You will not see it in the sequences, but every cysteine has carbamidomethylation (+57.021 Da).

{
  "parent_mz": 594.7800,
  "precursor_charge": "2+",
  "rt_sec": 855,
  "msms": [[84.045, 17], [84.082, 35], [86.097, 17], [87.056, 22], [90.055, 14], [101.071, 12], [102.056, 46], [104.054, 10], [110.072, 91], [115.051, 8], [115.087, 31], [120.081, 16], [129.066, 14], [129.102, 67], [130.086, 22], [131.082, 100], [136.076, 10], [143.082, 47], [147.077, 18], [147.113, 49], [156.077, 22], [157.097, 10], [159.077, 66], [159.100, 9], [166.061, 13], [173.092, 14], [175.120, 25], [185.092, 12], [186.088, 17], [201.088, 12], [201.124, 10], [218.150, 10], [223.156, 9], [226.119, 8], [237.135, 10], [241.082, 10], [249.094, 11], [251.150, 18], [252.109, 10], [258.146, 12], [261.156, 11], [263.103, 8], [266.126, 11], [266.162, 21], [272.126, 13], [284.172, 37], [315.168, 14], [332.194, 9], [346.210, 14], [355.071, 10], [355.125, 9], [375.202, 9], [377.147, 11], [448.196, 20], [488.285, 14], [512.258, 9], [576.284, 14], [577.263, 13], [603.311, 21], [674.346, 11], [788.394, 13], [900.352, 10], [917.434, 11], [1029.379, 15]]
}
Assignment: AAEENADAAAQK, 0.99
Mods: none | Calculated monoisotopic mass: 1187.5418 Da | Backbone bonds with an ion: 8 of 11
What each peak is: 147.113 y1; 346.210 y3; 488.285 y5; 603.311 y6; 674.346 y7; 788.394 y8; 917.434 y9; 143.082 b2; 272.126 b3; 129.102 y1-H2O; 130.086 y1-NH3; 258.146 y2-NH3; 115.087 a2; 84.045 immonium E-H2O; 84.082 immonium K-NH3; 87.056 immonium N; 101.071 immonium Q; 102.056 immonium E

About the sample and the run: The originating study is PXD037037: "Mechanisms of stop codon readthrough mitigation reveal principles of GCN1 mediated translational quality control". The study covers Caenorhabditis elegans and Homo sapiens. Digestion protease: trypsin. Fragment spectra were generated by HCD and measured on Q Exactive HF.